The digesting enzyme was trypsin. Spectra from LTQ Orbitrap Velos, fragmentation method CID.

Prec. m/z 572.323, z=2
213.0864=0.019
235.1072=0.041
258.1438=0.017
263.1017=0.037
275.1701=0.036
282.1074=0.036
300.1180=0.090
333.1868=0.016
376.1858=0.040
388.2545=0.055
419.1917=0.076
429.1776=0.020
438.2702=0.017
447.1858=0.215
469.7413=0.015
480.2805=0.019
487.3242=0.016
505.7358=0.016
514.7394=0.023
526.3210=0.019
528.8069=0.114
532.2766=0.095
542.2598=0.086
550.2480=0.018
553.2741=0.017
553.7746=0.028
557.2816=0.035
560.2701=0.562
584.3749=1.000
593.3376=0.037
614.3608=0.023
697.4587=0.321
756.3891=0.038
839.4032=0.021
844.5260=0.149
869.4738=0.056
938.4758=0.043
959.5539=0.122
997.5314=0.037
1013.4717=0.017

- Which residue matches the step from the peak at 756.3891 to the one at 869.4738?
  A residue mass of 113.0841, that of leucine or isoleucine (L/I), matches the observed gap of 113.0847.

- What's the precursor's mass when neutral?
  With 1.00728 as the proton mass, (m/z − 1.00728) × 2 = 1142.631 Da.

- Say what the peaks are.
  internal PD = 213.0864, internal DF-CO = 235.1072, y2-NH3 = 258.1438, internal DF = 263.1017, y2 = 275.1701, b3-H2O = 282.1074, b3 = 300.1180, internal DFI = 376.1858, y3 = 388.2545, a4 = 419.1917, b4-H2O = 429.1776, internal PVIQ = 438.2702, b4 = 447.1858, y8 2+ = 480.2805, y4 = 487.3242, y9 2+ = 528.8069, a5 = 532.2766, b5-H2O = 542.2598, b5 = 560.2701, y5 = 584.3749, y6 = 697.4587, b7 = 756.3891, y7 = 844.5260, b8 = 869.4738, y8 = 959.5539, b9 = 997.5314

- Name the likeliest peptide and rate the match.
  SPDFIPVIQK - 0.99